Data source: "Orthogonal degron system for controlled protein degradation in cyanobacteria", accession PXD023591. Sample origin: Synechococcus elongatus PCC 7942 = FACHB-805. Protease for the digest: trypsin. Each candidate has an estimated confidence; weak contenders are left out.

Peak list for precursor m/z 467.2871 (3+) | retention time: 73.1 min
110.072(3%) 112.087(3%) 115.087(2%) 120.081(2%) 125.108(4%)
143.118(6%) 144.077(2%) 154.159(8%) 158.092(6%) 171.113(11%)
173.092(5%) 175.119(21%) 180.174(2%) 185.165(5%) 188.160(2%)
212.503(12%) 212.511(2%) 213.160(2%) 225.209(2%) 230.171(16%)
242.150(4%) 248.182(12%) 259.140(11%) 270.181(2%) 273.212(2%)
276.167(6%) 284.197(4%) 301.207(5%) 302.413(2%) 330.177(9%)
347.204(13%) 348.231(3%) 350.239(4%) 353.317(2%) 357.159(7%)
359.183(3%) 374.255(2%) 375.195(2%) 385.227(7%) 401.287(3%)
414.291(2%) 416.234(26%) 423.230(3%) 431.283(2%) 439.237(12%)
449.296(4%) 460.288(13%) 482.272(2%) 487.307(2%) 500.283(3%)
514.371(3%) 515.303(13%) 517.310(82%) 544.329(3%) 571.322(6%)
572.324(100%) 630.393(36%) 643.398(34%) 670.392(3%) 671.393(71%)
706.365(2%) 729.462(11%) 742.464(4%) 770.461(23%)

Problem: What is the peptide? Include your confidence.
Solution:
- [+229.1629]-ADVGVVLGLATR | firm, 99%

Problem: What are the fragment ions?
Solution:
| m/z | ion |
|---|---|
| 572.324 | b4 |
| 517.310 | y5 |
| 671.393 | b5 |
| 630.393 | y6 |
| 643.398 | a5 |
| 416.234 | b2 |
| 770.461 | b6 |
| 175.119 | y1 |
| 230.171 | whole tag |
| 515.303 | b3 |
| 347.204 | y3 |
| 460.288 | y4 |
| 729.462 | y7 |
| 171.113 | int LG |
| 259.140 | y2-NH3 |
| 330.177 | y3-NH3 |
| 158.092 | y1-NH3 |
| 143.118 | int LG-CO |
| 276.167 | y2 |
| 301.207 | b1 |
| 185.165 | int VL-CO |
| 173.092 | int AT |
| 742.464 | a6 |
| 284.197 | int LGL |
| 242.150 | int GLA |
| 544.329 | a4 |
| 500.283 | y5-NH3 |
| 112.087 | immonium R-NH3 |
| 213.160 | int VL |
| 487.307 | a3 |
| 273.212 | a1 |
| 270.181 | int VLG |

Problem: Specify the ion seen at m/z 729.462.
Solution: m/z: 729.462 | Ion: y7 | Description: the last 7 residues (VLGLATR), charge 1+

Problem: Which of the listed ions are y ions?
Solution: y1, y2, y3, y4, y5, y6 and y7.